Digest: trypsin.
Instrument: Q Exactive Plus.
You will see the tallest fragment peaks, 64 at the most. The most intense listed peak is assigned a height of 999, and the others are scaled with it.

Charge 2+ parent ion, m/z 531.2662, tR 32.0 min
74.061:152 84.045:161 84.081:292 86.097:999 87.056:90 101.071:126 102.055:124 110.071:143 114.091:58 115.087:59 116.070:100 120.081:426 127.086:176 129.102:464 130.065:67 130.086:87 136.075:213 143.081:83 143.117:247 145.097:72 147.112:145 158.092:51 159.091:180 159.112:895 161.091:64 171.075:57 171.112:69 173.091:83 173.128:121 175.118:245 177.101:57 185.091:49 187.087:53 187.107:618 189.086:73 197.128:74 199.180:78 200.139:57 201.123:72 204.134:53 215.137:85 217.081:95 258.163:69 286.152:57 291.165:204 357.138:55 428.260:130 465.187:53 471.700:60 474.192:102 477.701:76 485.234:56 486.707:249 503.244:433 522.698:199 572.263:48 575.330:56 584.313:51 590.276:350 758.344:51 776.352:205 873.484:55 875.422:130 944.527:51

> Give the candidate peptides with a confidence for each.
SVVWSPDGSK (secure, 99%)

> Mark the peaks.
a2 at 159.11, b2 at 187.11, y1-H2O at 129.10, y5 at 503.24, y6 at 590.28, Imm-K-NH3 at 84.08, y7 at 776.35, y3 at 291.17, Imm-W at 159.09, y1 at 147.11, y8 at 875.42, y1-NH3 at 130.09, y5-H2O at 485.23, internal SPDG at 357.14, y7-H2O at 758.34, y6-H2O at 572.26